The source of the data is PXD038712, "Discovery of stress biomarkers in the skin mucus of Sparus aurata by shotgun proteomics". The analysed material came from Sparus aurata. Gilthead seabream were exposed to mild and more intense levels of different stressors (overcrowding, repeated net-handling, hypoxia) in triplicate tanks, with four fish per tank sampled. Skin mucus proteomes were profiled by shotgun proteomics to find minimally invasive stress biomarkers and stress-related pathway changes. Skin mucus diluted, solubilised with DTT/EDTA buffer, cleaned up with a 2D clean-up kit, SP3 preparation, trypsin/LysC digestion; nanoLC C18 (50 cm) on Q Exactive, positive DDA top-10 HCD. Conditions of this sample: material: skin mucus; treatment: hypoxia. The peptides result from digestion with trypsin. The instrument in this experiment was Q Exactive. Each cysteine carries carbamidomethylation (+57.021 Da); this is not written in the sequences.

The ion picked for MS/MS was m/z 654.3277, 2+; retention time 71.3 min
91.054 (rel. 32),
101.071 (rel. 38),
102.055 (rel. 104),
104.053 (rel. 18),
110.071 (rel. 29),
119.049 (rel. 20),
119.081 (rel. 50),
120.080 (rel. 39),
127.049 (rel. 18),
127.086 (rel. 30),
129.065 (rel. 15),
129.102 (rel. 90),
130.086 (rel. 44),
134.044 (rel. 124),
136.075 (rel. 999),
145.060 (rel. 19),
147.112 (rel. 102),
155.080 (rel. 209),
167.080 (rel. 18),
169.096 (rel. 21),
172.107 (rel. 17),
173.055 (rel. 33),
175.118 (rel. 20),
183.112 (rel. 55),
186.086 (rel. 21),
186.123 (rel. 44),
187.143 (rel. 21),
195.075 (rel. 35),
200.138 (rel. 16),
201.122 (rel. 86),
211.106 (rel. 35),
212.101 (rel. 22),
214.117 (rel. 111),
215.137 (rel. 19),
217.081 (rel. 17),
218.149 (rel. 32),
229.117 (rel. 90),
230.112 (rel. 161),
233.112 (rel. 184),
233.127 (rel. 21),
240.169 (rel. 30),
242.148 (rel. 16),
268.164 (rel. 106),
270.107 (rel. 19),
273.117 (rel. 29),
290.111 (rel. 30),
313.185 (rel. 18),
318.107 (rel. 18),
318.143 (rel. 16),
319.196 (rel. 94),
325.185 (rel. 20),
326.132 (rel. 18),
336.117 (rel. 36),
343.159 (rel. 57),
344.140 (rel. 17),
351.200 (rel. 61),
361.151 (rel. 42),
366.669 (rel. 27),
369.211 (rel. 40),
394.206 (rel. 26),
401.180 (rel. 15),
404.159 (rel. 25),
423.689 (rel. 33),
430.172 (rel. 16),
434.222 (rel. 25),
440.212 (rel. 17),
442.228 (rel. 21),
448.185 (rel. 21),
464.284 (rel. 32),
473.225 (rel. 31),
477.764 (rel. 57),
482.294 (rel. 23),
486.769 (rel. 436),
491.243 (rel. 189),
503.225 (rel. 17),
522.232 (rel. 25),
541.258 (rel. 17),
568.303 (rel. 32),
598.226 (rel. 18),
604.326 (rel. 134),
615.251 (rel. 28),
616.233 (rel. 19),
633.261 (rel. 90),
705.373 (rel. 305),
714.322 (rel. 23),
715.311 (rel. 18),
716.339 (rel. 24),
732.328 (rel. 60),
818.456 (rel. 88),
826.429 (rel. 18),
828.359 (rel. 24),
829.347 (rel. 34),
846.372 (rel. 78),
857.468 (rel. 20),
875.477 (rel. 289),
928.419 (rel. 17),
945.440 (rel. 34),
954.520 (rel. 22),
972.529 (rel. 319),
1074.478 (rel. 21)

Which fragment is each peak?
y_1+ 147.11; y_2+ 218.15; y_3+ 319.20; y_4+ 434.22; y_5+ 491.24; y_6+ 604.33; y_7+ 705.37; y_8+ 818.46; y_9+ 875.48; y_10+ 972.53; y_10++ 486.77; y_11++ 568.30; b_2+ 173.06; b_3+ 336.12; y_1-H2O+ 129.10; y_1-NH3+ 130.09; y_2-H2O+ 200.14; y_2-NH3+ 201.12; y_9-H2O+ 857.47; y_10-H2O+ 954.52; y_10-H2O++ 477.76; b_3-H2O+ 318.11; a_2+ 145.06; internal PG-CO 127.09; internal PG 155.08; internal LT-CO 187.14; internal LT 215.14; internal DT 217.08; internal PGL 268.16; internal YPG 318.14; internal PGLT 369.21; internal PGLTI 482.29; Imm-Y 136.08

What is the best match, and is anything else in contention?
GDYPGLTIGDTAK 0.99

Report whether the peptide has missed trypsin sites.
No, none.